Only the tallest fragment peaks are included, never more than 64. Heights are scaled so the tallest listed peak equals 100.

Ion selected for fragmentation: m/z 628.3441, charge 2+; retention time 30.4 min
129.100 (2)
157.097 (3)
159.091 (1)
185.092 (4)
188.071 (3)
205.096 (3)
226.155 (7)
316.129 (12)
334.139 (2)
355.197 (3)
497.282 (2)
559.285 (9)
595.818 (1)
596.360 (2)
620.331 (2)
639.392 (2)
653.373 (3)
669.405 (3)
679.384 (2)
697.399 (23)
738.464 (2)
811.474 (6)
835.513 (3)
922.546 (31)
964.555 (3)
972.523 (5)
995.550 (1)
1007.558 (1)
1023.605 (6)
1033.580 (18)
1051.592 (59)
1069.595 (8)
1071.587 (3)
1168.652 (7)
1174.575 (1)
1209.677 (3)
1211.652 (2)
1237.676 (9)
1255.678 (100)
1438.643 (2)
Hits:
- SPVGRVTPKEW (99%)
Modified residues: none | Elemental formula: C57H90N16O16 | Calculated monoisotopic mass: 1254.6721 Da | Mass error: +1.3 ppm | Precursor neutral mass: 1254.674 Da | Residues whose order the peaks leave open: G4-R5, P8-K9
Annotation:
129.100 (2) "?"
157.097 (3) "a2"
159.091 (1) "imm(W)"
185.092 (4) "b2"
188.071 (3) "?"
205.096 (3) "y1"
226.155 (7) "internal PK"
316.129 (12) "y2-H2O"
334.139 (2) "y2"
355.197 (3) "internal PKE"
497.282 (2) "b5"
559.285 (9) "y4"
595.818 (1) "?"
596.360 (2) "b6"
620.331 (2) "?"
639.392 (2) "?"
653.373 (3) "?"
669.405 (3) "a7"
679.384 (2) "b7-H2O"
697.399 (23) "b7"
738.464 (2) "?"
811.474 (6) "?"
835.513 (3) "?"
922.546 (31) "b9"
964.555 (3) "?"
972.523 (5) "y8"
995.550 (1) "?"
1007.558 (1) "?"
1023.605 (6) "?"
1033.580 (18) "b10-H2O"
1051.592 (59) "b10"
1069.595 (8) "?"
1071.587 (3) "y9"
1168.652 (7) "y10"
1174.575 (1) "?"
1209.677 (3) "?"
1211.652 (2) "?"
1237.676 (9) "?"
1255.678 (100) "precursor"
1438.643 (2) "?"

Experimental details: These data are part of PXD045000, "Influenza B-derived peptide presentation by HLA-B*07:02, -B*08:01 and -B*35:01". organism=Homo sapiens. The sample: strain: C1R.B*07:02; material: B-lymphoblastoid cells; genotype: transfected with HLA-B*07:02; treatment: uninfected; extract: HLA class I peptides immunopurified with W6/32 antibody; fraction: pool 5. The peptides were not produced by a protease digestion step. Measurements were performed with Q Exactive as the instrument.